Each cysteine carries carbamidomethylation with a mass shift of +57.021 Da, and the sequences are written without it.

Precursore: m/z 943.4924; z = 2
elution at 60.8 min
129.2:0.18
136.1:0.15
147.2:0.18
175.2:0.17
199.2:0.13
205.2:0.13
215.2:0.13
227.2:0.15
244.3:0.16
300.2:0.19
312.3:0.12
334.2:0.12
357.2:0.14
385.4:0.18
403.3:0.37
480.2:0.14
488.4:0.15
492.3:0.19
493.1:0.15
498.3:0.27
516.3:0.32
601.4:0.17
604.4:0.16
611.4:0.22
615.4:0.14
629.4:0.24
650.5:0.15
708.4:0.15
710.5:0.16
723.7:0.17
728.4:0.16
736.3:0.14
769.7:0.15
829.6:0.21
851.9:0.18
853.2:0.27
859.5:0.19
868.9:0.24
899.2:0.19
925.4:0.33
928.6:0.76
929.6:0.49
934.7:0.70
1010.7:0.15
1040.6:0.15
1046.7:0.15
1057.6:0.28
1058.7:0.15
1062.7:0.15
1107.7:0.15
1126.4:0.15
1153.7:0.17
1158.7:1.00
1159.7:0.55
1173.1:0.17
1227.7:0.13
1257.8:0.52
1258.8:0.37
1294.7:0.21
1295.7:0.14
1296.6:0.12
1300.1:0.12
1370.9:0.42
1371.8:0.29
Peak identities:
y1-H2O 129.2
y1 147.2
b2-H2O 199.2
y4-NH3 385.4
b4 403.3
a5 488.4
b5-H2O 498.3
b5 516.3
a6 601.4
y6 604.4
b6-H2O 611.4
b6 629.4
b7-H2O 710.5
b7 728.4
b8 829.6
y9 928.6
y9 13C 929.6
precursor-H2O^2 934.7
y10-NH3 1040.6
y10 1057.6
y10 13C 1058.7
y11 1158.7
y11 13C 1159.7
y12 1257.8
y12 13C 1258.8
y13 1370.9
y13 13C 1371.8
Proposed peptide: SEGEILVTEPQVSDGVVK (prob. 0.90)
Modified residues: none
Elemental formula: C81H136N20O31
Theoretical neutral mass: 1884.9680 Da
Precursor error: +1.2 ppm
Intensity explained: 59%
Bonds covered: 8 of 17
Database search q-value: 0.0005
Observed mass: 1884.970 Da

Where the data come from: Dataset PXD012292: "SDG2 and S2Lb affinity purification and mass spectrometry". Organism(s): Arabidopsis thaliana. Affinity purification-mass spectrometry was used to identify proteins interacting with the Arabidopsis histone H3K4 methyltransferase SDG2 and the COMPASS-like subunit S2Lb. Immunoprecipitates from myc-SDG2 and S2Lb-GFP expressing seedlings were compared with wild-type seedling controls across biological replicates. Sample details: material: seedlings; time: 10 days old. The sample was digested using trypsin. Measured on Orbitrap Fusion. Fragment masses are of low resolution, good to about 0.5 m/z.